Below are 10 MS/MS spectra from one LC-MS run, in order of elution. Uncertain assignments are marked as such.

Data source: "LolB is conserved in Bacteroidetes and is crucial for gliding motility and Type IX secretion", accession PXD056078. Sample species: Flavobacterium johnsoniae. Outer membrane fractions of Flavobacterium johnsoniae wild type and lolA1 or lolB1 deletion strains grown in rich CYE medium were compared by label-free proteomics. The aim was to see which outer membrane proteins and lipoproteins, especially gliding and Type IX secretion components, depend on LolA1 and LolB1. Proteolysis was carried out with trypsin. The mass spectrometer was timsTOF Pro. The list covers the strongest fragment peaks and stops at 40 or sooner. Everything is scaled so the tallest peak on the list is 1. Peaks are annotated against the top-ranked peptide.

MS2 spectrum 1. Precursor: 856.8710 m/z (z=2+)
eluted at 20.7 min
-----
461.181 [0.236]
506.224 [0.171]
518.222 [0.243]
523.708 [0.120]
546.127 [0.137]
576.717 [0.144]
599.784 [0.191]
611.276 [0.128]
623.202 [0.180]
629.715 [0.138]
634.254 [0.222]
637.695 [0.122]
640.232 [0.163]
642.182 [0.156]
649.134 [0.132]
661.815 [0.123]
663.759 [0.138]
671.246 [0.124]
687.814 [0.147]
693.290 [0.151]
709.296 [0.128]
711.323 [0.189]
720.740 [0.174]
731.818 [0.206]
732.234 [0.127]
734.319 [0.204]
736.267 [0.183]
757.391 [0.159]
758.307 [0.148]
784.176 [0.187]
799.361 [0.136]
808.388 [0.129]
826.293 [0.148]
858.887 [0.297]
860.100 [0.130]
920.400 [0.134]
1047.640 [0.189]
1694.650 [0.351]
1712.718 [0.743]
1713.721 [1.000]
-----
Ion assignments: -
Best match: none found
Neutral mass: 1711.727 Da

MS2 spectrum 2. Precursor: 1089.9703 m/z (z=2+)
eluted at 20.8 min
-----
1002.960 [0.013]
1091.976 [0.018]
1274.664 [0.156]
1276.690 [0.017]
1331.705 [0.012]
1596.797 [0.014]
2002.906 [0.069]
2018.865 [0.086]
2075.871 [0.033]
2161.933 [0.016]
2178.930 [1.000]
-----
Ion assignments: -
Best match: no confident match
Neutral mass: 2177.926 Da

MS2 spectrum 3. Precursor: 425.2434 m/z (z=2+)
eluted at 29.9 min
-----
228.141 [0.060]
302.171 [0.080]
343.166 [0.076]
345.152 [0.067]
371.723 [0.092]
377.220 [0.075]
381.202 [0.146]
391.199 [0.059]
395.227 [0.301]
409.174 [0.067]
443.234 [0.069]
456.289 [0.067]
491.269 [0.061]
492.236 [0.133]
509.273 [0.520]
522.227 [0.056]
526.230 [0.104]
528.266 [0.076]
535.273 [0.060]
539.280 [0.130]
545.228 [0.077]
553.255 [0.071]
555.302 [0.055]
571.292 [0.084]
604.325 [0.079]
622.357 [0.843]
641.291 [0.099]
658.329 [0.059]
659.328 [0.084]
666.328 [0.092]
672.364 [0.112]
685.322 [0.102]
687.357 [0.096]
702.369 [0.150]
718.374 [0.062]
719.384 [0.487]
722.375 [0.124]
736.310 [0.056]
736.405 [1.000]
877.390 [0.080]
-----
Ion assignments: y6 = 736.405, y5 = 622.357, y4 = 509.273, y6-NH3 = 719.384, y3 = 395.227, y4-NH3 = 492.236, b5-NH3 = 539.280, y3-H2O = 377.220, y6-H2O = 718.374, y4-H2O = 491.269
Best match: LNLNTFK (80%) / none of these (20%)
Neutral mass: 848.472 Da

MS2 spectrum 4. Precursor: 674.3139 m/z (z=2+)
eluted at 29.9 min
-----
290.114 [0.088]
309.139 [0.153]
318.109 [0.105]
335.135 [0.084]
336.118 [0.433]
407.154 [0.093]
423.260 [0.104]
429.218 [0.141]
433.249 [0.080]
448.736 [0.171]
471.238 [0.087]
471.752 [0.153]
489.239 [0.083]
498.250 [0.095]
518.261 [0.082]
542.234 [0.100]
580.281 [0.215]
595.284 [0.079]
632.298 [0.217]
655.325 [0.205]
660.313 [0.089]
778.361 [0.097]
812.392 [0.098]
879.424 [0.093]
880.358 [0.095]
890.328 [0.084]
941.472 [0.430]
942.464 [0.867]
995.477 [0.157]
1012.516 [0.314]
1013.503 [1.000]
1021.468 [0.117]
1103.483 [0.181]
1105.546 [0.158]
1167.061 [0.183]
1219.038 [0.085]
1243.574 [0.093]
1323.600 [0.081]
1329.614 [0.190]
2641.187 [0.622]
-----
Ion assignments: -
Best match: no peptide assigned
Neutral mass: 1346.613 Da

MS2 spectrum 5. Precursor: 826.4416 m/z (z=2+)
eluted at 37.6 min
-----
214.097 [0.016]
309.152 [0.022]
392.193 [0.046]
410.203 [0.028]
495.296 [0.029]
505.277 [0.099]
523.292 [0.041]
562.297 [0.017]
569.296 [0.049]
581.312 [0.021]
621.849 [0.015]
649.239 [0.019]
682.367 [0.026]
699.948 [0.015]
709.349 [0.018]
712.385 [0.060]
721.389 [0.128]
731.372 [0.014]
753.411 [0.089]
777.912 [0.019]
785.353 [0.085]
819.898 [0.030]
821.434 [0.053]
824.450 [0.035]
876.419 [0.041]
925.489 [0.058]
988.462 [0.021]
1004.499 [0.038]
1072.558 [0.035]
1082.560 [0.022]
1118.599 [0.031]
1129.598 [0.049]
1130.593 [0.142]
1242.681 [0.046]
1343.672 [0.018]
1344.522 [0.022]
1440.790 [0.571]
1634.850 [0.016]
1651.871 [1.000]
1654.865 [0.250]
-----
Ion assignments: -
Best match: no reliable match
Neutral mass: 1650.869 Da

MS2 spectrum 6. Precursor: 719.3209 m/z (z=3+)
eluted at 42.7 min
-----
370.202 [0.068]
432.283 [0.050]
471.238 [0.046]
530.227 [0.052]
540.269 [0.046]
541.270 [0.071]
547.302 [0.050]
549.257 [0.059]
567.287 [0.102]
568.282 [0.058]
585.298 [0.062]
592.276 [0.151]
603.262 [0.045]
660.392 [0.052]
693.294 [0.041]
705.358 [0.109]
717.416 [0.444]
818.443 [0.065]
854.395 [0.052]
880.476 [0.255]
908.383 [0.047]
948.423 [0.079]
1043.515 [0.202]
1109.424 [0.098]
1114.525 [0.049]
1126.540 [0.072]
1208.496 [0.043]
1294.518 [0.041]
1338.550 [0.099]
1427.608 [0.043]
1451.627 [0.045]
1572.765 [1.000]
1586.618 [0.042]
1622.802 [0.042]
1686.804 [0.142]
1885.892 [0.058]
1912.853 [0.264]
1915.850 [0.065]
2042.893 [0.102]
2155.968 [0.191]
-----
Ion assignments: -
Best match: no confident match
Neutral mass: 2154.941 Da

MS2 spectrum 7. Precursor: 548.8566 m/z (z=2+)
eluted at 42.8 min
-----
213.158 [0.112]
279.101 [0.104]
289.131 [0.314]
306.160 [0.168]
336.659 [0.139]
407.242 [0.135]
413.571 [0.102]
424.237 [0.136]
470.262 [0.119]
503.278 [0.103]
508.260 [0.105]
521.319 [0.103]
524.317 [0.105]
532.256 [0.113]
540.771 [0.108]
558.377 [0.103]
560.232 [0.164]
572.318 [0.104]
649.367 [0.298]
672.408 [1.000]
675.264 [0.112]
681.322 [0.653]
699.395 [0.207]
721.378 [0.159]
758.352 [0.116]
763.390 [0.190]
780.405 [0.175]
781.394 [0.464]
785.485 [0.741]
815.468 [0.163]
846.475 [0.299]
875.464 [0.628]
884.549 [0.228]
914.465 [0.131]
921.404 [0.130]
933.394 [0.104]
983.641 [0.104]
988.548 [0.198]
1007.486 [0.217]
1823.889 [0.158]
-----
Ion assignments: -
Best match: not identified
Neutral mass: 1095.699 Da

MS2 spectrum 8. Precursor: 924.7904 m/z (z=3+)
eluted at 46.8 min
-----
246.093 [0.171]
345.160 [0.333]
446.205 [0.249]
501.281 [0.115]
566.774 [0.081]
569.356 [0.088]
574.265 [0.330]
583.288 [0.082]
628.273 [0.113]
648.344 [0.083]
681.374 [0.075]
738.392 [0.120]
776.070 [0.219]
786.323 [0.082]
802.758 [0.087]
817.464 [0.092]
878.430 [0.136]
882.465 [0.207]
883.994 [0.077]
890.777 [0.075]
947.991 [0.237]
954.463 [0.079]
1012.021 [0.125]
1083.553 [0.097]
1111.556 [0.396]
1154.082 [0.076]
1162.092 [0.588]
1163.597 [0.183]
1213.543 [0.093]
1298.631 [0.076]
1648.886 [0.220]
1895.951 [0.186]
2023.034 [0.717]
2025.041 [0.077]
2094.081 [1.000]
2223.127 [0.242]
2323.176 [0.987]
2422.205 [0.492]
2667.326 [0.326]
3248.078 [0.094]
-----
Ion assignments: -
Best match: none found
Neutral mass: 2771.349 Da

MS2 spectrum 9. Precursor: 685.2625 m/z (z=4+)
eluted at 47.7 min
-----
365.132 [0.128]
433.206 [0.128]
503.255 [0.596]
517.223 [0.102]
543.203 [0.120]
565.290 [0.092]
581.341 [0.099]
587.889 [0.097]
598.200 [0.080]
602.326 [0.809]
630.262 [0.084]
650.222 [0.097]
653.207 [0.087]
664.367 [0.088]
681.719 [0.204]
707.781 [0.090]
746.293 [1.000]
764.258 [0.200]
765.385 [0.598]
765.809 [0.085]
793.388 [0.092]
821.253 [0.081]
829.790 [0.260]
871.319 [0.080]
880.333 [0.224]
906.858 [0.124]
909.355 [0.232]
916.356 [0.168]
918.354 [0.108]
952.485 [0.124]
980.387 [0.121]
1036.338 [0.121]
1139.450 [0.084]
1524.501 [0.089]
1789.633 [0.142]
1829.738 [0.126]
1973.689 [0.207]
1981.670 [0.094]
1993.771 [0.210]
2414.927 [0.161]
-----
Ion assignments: -
Best match: none found
Neutral mass: 2737.021 Da

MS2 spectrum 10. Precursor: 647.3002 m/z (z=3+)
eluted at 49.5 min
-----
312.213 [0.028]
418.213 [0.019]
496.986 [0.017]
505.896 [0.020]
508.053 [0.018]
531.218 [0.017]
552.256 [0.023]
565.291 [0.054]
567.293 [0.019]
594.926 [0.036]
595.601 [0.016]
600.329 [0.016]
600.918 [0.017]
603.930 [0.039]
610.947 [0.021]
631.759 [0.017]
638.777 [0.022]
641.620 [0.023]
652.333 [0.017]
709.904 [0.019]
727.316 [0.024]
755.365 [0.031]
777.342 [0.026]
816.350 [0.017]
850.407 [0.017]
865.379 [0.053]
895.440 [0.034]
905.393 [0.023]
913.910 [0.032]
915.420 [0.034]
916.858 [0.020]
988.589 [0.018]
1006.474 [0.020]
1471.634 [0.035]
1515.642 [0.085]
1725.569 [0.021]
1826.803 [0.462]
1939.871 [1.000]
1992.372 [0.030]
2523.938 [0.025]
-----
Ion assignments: -
Best match: unassigned
Neutral mass: 1938.879 Da